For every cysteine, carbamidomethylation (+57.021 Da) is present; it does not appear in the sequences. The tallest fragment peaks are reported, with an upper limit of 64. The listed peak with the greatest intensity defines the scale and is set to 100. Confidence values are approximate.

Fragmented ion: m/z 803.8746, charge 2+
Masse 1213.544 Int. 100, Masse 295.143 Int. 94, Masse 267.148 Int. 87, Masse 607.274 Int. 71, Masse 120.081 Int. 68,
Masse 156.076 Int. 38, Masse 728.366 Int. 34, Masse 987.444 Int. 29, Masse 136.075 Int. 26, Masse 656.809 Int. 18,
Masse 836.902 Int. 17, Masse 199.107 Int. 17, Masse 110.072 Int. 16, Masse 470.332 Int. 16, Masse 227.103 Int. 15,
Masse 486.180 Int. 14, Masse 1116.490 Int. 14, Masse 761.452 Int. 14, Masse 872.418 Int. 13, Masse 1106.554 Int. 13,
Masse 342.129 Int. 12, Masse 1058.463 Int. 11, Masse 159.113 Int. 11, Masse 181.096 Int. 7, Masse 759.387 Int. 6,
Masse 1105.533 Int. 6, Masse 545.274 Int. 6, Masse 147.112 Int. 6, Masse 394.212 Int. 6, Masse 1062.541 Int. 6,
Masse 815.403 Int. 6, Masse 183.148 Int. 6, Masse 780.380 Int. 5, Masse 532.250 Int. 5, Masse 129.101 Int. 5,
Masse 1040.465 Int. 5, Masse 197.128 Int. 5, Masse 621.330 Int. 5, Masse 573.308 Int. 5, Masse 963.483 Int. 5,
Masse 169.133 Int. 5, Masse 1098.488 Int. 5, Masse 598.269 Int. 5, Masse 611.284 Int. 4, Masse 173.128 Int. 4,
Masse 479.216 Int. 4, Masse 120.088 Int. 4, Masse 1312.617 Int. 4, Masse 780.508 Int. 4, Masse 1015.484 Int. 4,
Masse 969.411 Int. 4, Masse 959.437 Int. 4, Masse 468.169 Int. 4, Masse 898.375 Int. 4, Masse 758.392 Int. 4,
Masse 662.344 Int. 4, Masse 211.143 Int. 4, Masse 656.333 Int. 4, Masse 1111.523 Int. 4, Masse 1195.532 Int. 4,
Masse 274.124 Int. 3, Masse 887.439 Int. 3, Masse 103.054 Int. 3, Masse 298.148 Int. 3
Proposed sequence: FFVPEDGSPVSFAAH (probable, 90%)
Formula: C76H103N17O22; Calculated mass: 1605.7464 Da; Mass error: -7.3 ppm; Protein match: Rhomboid-related protein 2 (RHBDL2, Q9NX52); Residues the ladder does not order: P9-V10, S11-F12
What each peak is:
* 110.072 = H immonium
* 120.081 = F immonium
* 156.076 = y1
* 169.133 = internal VP-CO
* 197.128 = internal VP
* 199.107 = internal PE-CO
* 227.103 = internal PE
* 267.148 = a2
* 295.143 = b2
* 298.148 = y3
* 342.129 = internal PED
* 394.212 = b3
* 486.180 = internal PEDGS
* 532.250 = y5
* 598.269 = y12-H2O(2+)
* 607.274 = y12(2+)
* 656.809 = y13(2+)
* 728.366 = y7
* 815.403 = y8
* 872.418 = y9
* 987.444 = y10
* 1098.488 = y11-H2O
* 1116.490 = y11
* 1195.532 = y12-H2O
* 1213.544 = y12
* 1312.617 = y13

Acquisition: The sample material stems from Homo sapiens. The sample: fraction: 02. Fragment ions were generated by HCD.